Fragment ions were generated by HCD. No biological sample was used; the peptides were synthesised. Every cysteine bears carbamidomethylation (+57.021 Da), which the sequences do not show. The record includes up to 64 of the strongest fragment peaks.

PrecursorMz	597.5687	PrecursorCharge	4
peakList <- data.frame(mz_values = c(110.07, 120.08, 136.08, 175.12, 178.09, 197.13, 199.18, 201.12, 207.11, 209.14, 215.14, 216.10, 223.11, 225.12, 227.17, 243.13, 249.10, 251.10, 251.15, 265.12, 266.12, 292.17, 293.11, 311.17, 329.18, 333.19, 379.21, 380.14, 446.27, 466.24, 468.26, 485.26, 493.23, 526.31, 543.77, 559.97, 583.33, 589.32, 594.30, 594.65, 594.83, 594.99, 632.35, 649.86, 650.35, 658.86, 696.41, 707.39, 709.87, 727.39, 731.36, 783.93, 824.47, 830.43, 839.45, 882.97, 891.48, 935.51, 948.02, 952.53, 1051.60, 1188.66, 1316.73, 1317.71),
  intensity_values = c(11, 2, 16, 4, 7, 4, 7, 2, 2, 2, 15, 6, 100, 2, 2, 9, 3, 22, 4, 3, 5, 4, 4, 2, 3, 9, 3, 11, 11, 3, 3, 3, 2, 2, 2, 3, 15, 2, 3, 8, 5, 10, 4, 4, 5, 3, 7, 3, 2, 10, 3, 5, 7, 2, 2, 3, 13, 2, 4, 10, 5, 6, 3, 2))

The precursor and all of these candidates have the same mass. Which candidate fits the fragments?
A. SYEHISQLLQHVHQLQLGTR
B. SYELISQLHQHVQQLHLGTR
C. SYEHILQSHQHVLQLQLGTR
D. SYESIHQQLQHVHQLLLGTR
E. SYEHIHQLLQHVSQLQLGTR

Candidate B.

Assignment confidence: 99%
Assignments:
m/z 175.12: y1
m/z 333.19: y3
m/z 446.27: y4
m/z 583.33: y5
m/z 292.17: y5++
m/z 696.41: y6
m/z 824.47: y7
m/z 952.53: y8
m/z 1051.60: y9
m/z 526.31: y9++
m/z 1188.66: y10
m/z 594.83: y10++
m/z 1316.73: y11
m/z 658.86: y11++
m/z 727.39: y12++
m/z 485.26: y12+++
m/z 783.93: y13++
m/z 891.48: y15++
m/z 594.65: y15+++
m/z 948.02: y16++
m/z 632.35: y16+++
m/z 251.10: b2
m/z 380.14: b3
m/z 493.23: b4
m/z 935.51: y8-NH3
m/z 468.26: y8-NH3++
m/z 649.86: y11-H2O++
m/z 650.35: y11-NH3++
m/z 839.45: y14-NH3++
m/z 882.97: y15-NH3++
m/z 223.11: a2
m/z 199.18: LI-CO internal
m/z 201.12: IS internal
m/z 215.14: EL-CO internal
m/z 216.10: SQ internal
m/z 225.12: EL-H2O internal
m/z 227.17: LI internal
m/z 243.13: EL internal
m/z 265.12: YE-CO internal
m/z 266.12: HQ internal
m/z 293.11: YE internal
m/z 311.17: ISQ-H2O internal
m/z 329.18: ISQ internal
m/z 379.21: QLH internal
m/z 466.24: SQLH internal
m/z 110.07: immonium H
m/z 136.08: immonium Y
m/z 594.99: y15+++ M+1